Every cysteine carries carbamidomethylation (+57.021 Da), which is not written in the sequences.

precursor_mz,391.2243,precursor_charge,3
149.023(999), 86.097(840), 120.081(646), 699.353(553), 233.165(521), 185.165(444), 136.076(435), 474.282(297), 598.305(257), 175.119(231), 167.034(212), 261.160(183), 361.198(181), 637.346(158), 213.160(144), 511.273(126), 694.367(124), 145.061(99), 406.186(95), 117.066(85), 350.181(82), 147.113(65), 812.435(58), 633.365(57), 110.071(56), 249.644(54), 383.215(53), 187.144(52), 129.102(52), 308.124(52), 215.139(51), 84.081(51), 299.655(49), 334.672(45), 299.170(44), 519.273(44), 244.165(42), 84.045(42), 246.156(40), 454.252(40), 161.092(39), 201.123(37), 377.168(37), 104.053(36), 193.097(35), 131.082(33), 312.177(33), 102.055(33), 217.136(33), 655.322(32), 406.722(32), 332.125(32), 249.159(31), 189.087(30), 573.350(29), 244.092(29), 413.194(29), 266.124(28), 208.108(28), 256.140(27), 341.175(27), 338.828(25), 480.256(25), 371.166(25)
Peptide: VLFITSGAAHR (prob. 0.99)
Modified residues: none
Formula: C53H86N16O14
Monoisotopic mass: 1170.6509 Da
Precursor mass error: +0.1 ppm
Intensity explained: 57%
Cleavages seen: 9 of 10
Stretches of unproven order: V1-L2
Ions assigned:
* 86.097 = imm L/I
* 110.071 = imm H
* 117.066 = internal-SG-CO
* 120.081 = imm F
* 145.061 = internal-SG
* 161.092 = internal-TS-CO
* 175.119 = y1
* 185.165 = a2
* 187.144 = internal-IT-CO
* 189.087 = internal-TS
* 213.160 = b2
* 215.139 = internal-IT
* 233.165 = internal-LF-CO
* 256.140 = y5²⁺
* 261.160 = internal-LF
* 299.655 = y6²⁺
* 312.177 = y2
* 341.175 = y7-H2O²⁺
* 350.181 = y7²⁺
* 383.215 = y3
* 406.722 = y8²⁺
* 454.252 = y4
* 480.256 = y9²⁺
* 511.273 = y5
* 598.305 = y6
* 699.353 = y7
* 812.435 = y8

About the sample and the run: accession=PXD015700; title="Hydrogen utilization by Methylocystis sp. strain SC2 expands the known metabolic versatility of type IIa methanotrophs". In terms of species, the sample is from Methylocystis hydrogenophila. Sample conditions: strain: SC2; material: cells. Peptides were produced with trypsin as the protease. The mass spectrometer used for acquisition was Q Exactive.